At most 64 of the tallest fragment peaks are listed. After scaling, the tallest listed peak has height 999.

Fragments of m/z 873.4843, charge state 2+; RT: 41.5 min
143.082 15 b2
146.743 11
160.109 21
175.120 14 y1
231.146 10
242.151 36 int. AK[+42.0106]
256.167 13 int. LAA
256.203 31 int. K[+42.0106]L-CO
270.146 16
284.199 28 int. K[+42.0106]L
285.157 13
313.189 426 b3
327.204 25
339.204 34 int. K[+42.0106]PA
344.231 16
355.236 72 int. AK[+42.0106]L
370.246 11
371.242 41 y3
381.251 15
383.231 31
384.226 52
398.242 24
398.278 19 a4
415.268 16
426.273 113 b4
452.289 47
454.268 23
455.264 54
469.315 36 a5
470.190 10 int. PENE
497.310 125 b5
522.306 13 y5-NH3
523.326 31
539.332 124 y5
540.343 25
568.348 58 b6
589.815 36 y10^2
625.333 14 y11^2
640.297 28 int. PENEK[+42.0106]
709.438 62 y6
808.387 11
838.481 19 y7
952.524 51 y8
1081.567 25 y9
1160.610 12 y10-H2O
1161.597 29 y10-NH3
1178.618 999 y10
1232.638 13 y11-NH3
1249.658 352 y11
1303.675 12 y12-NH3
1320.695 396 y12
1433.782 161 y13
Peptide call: AAK[+42.0106]LAAPENEK[+42.0106]PAPVR (prob. 90%)
Mods: acetylation on K3 and acetylation on K11 | Calculated monoisotopic mass: 1744.9472 Da | Explained intensity: 88% | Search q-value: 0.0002 | From protein: Small ribosomal subunit protein uS19 (RPS15, Q01855) | Location: 62-77 | Order not fixed by the main ion series: P12-A13, P14-V15

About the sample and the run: The biological source of the sample is Saccharomyces cerevisiae. Experimental condition: material: cells; medium: medium lacking leucine and uracil. Digestion enzyme: trypsin. Instrument used: Orbitrap Eclipse. Fragmentation used: HCD.